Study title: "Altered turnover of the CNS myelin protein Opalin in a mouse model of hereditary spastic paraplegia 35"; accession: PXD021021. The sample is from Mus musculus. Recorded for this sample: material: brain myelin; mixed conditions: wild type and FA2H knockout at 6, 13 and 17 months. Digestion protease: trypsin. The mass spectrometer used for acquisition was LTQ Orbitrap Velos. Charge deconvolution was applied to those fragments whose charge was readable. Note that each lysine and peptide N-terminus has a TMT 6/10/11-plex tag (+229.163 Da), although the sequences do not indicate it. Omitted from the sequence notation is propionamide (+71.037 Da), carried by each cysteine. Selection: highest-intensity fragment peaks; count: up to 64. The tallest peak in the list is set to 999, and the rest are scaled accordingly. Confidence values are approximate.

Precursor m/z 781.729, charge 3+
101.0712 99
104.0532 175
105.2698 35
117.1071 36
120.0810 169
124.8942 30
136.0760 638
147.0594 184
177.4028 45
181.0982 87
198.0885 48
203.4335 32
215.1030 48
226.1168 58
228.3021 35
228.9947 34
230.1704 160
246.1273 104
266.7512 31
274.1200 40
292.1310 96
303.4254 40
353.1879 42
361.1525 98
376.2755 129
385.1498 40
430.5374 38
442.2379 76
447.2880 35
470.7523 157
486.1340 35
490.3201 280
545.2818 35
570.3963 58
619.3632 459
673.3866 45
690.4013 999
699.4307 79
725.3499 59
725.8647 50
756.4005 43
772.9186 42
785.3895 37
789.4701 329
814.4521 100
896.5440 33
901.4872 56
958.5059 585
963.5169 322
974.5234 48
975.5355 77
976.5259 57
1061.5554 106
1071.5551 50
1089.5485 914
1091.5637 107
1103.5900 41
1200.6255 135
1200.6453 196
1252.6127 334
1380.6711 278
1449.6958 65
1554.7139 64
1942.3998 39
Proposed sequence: LNLEDSGMYQCVAENK - very strong
Calculated monoisotopic mass: 2342.1652 Da
Share of listed intensity explained: 69%
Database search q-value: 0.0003
Protein's organism: Mus musculus
Assignments: 690.40: y(4), 1089.55: b(8), 136.08: Y immonium, 958.51: b(7), 619.36: y(3), 1252.61: b(9), 789.47: y(5), 963.52: y(6), 490.32: y(2), 1380.67: b(10), 104.05: M immonium, 230.17: whole tag, 376.28: y(1), 1061.56: a(8), 814.45: b(5), 101.07: Q immonium, 292.13: YQ internal, 699.43: b(4), 1554.71: b(11), 901.49: b(6)